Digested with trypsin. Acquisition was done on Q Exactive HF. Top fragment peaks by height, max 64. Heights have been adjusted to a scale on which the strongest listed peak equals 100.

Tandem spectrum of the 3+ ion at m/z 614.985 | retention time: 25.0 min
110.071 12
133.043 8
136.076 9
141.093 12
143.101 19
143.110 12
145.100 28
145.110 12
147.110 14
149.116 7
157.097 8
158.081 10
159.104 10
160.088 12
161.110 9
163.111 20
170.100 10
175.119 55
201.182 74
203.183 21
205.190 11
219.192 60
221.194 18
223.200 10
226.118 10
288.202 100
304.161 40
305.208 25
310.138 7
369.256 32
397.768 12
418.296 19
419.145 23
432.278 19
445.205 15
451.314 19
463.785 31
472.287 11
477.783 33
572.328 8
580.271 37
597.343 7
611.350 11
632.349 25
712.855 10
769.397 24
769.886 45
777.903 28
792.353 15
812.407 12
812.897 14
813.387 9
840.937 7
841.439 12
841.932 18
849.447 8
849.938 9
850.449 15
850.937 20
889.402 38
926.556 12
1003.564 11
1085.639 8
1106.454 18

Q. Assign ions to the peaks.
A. {"175.119": "y1+", "304.161": "y2+", "889.402": "y7+", "580.271": "y4+", "477.783": "b3++", "369.256": "b1++", "632.349": "b6++", "1106.454": "y9+", "792.353": "y6+", "445.205": "y7++", "397.768": "b2++", "133.043": "imm(C(cam))", "310.138": "int PPD"}

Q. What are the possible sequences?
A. [+304.2054]-K[+304.2054]GC[+57.0215]PPDFEER
Confidence in the match: high
Alternative assignments: none found

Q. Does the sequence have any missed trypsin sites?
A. 1 altogether: after K1.

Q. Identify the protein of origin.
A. Pacifastin light chain (C7M84_012148, A0A423SZH0), residues 214 to 223 (other genes whose proteins hold it: 2).